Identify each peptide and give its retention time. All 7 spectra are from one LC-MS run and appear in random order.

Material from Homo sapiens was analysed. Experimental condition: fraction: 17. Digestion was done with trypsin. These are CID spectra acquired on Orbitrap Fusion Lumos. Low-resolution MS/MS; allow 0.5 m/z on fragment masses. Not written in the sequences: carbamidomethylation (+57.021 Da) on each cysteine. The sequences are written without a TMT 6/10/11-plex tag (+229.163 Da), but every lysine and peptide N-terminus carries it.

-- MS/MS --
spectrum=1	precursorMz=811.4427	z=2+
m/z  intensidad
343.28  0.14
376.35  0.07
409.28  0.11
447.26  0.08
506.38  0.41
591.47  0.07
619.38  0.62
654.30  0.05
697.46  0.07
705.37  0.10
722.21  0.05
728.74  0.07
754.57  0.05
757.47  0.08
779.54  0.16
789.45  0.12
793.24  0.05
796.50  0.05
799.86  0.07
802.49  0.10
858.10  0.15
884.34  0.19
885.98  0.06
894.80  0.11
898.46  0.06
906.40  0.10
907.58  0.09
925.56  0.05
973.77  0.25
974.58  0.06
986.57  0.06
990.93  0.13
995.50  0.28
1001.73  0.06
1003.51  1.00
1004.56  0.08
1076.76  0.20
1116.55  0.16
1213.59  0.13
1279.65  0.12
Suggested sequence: LYLPPSTPDFSR
Confidence: 0.99
Assignments:
- y9, 1003.51
- b3, 619.38
- b2, 506.38
- y10, 1116.55
- b1, 343.28
- b9, 1213.59
- y11, 1279.65
- y3, 409.28
- y6-NH3, 705.37
- precursor-H2O^2+, 802.49
- y8, 906.40
- y9 M+1, 1004.56
- a3, 591.47
- b7, 1001.73
- y9-NH3, 986.57
- b5-NH3, 796.50
Elution time: 97.7 minutes

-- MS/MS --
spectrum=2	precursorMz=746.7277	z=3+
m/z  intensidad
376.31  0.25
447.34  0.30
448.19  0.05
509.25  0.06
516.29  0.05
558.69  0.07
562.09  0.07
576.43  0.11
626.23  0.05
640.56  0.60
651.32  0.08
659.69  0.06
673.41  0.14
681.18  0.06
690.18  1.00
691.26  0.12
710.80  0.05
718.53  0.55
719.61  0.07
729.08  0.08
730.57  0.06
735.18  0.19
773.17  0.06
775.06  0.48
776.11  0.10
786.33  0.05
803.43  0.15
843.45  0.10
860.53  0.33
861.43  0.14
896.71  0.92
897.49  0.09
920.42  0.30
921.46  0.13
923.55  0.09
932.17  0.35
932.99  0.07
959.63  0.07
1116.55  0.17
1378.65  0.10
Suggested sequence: DSPDEFPVYVGINEAK
Confidence: 0.99
Assignments:
- b10^2+, 690.18
- b14^2+, 896.71
- b9^2+, 640.56
- b11^2+, 718.53
- b12^2+, 775.06
- b15^2+, 932.17
- y6, 860.53
- b6, 920.42
- y2, 447.34
- y1, 376.31
- b8, 1116.55
- y5, 803.43
- y6 M+1, 861.43
- y4-NH3, 673.41
- b6 M+1, 921.46
- y3, 576.43
- y6-NH3, 843.45
- b10, 1378.65
- y10-NH3^2+ or y10-H2O^2+, 651.32
- b8^2+, 558.69
- y8^2+, 562.09
- y7, 959.63
- b7^2+, 509.25
- y2 M+1, 448.19
- b4-H2O, 626.23
Elution time: 103.5 minutes

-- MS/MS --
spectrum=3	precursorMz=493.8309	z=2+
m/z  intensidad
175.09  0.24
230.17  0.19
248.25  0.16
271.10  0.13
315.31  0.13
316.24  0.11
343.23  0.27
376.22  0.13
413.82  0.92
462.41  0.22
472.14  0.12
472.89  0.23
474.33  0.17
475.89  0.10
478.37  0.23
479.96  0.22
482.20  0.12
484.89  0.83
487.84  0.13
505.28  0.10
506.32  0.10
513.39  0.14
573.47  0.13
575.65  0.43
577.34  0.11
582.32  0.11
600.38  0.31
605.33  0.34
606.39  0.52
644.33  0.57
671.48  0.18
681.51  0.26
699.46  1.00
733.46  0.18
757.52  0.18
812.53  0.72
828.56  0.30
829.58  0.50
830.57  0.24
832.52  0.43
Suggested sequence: LAVSVLR
Confidence: 0.99
Assignments:
- b5, 699.46
- precursor-H2O^2+, 484.89
- b6, 812.53
- y6, 644.33
- b4, 600.38
- b1, 343.23
- b5-H2O, 681.51
- y1, 175.09
- a5, 671.48
- y4, 474.33
- b3, 513.39
- y5, 573.47
- a1, 315.31
- b4-H2O, 582.32
Elution time: 73.3 minutes

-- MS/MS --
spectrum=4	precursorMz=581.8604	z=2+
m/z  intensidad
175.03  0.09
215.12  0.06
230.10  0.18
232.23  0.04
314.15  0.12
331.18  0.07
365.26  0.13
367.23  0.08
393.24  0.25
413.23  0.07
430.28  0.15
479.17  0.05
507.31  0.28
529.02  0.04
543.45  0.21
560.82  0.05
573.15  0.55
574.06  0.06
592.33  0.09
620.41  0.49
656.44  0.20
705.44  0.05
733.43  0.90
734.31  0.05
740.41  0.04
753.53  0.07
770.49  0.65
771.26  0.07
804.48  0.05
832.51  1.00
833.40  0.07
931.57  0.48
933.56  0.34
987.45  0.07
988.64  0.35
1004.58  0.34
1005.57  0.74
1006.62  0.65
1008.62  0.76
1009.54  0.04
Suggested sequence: YNLIVVGR
Confidence: 0.99
Assignments:
- b5, 832.51
- b4, 733.43
- y7, 770.49
- precursor-H2O^2+, 573.15
- b3, 620.41
- b6, 931.57
- b7, 988.64
- b2, 507.31
- b1, 393.24
- y5, 543.45
- y6, 656.44
- y4, 430.28
- a1, 365.26
- y3-NH3, 314.15
- a3, 592.33
- y1, 175.03
- y7-NH3, 753.53
- b5 M+1, 833.40
- y3, 331.18
- y4-NH3, 413.23
- y2-NH3, 215.12
- b4 M+1, 734.31
- a4, 705.44
- a2, 479.17
- a5, 804.48
- y2, 232.23
Elution time: 76.9 minutes

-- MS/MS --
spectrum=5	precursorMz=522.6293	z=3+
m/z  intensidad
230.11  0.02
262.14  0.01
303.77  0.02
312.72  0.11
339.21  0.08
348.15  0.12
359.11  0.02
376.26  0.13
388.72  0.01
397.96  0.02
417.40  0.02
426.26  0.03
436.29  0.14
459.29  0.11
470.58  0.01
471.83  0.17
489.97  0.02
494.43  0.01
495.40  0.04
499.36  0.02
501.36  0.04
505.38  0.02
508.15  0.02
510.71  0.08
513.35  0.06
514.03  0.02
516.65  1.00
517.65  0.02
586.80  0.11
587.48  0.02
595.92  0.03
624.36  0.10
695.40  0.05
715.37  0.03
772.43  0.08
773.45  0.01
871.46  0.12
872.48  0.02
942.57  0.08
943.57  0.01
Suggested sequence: AWDIGVATM[+15.9949]K
Confidence: 0.99
Assignments:
- precursor-H2O^3+, 516.65
- b7^2+, 471.83
- b6^2+, 436.29
- y1, 376.26
- b6, 871.46
- y4^2+, 348.15
- y3^2+, 312.72
- b9-H2O^2+, 586.80
- a2, 459.29
- y3, 624.36
- b5, 772.43
- b7, 942.57
- b8-H2O^2+, 513.35
- y4, 695.40
- b9^2+, 595.92
- y6^2+, 426.26
- b4, 715.37
- b6 M+1, 872.48
- y5^2+, 397.96
- b5 M+1, 773.45
- b7 M+1, 943.57
Elution time: 85.4 minutes

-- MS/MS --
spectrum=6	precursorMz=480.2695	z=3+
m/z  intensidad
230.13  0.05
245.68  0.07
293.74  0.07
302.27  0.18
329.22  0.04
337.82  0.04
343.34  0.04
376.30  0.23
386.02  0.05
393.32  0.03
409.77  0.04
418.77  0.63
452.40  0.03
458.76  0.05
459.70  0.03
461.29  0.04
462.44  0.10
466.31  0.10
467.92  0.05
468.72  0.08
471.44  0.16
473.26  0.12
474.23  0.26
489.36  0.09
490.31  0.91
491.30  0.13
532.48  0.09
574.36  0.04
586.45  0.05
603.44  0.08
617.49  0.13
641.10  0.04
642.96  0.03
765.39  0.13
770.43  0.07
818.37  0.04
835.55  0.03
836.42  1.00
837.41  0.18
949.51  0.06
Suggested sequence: QYDEALNK
Confidence: 0.99
Assignments:
- b5, 836.42
- y2, 490.31
- b5^2+, 418.77
- precursor-H2O^3+, 474.23
- y1, 376.30
- b5 M+1, 837.41
- y3^2+, 302.27
- y2 M+1, 491.30
- b4, 765.39
- y2-NH3, 473.26
- b6-H2O^2+, 466.31
- b7^2+ or y7-H2O^2+, 532.48
- y3, 603.44
- y2^2+, 245.68
- b6, 949.51
- y3-NH3, 586.45
- y4^2+, 337.82
- b5-H2O^2+, 409.77
- b5-H2O, 818.37
- y5-H2O^2+, 393.32
Elution time: 48.3 minutes

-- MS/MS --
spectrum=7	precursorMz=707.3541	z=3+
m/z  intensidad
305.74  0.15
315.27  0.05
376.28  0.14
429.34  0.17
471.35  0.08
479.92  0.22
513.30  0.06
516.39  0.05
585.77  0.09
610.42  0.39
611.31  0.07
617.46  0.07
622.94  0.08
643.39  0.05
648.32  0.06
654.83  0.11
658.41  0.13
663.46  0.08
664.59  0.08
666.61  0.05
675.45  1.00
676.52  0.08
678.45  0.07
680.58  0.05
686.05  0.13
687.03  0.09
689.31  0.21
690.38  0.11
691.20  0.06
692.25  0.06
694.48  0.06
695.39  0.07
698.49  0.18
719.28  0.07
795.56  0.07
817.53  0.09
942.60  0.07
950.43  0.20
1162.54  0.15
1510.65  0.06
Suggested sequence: ADMTASGSPDYGQPHK
Confidence: 0.99
Assignments:
- y3, 610.42
- y6^2+, 479.92
- b8, 950.43
- b10, 1162.54
- y3^2+, 305.74
- y1, 376.28
- y8^2+, 585.77
- b11^2+, 663.46
- y3 M+1, 611.31
- b5, 719.28
- b13, 1510.65
- y2, 513.30
- b4, 648.32
Elution time: 42.4 minutes